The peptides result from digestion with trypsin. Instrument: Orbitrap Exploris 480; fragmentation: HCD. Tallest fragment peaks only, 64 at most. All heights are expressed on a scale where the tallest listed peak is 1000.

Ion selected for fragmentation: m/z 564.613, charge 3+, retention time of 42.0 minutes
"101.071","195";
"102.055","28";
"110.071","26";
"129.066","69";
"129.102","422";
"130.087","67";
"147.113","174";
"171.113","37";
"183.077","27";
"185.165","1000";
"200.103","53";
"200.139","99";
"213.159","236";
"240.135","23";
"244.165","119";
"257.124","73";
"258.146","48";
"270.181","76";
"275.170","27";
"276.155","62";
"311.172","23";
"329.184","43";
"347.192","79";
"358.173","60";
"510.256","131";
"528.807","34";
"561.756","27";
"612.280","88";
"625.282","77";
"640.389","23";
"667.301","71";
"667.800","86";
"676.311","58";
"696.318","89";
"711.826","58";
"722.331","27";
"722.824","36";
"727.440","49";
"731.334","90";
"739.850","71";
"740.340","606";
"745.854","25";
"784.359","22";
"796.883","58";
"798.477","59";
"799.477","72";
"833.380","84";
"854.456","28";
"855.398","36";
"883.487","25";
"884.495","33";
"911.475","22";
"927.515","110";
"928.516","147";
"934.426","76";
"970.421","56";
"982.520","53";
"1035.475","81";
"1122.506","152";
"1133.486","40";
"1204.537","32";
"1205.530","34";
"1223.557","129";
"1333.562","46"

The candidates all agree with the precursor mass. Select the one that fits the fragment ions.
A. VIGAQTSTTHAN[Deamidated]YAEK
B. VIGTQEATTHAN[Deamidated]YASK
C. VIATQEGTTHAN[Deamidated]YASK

The answer is A. For the b and y ions, the match counts are 19 for A, 6 for B and 4 for C.

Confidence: firm
Peaks accounted for: 147.113 -> y1 | 276.155 -> y2 | 347.192 -> y3 | 510.256 -> y4 | 625.282 -> y5 | 696.318 -> y6 | 833.380 -> y7 | 934.426 -> y8 | 1035.475 -> y9 | 1122.506 -> y10 | 561.756 -> y10(2+) | 1223.557 -> y11 | 612.280 -> y11(2+) | 676.311 -> y12(2+) | 711.826 -> y13(2+) | 740.340 -> y14(2+) | 796.883 -> y15(2+) | 213.159 -> b2 | 270.181 -> b3 | 129.102 -> y1-H2O | 130.087 -> y1-NH3 | 258.146 -> y2-H2O | 329.184 -> y3-H2O | 667.301 -> y12-H2O(2+) | 667.800 -> y12-NH3(2+) | 731.334 -> y14-H2O(2+) | 185.165 -> a2 | 129.066 -> internal GA | 171.113 -> internal IG | 200.103 -> internal AQ | 257.124 -> internal GAQ | 358.173 -> internal GAQT | 101.071 -> imm Q | 102.055 -> imm E | 110.071 -> imm H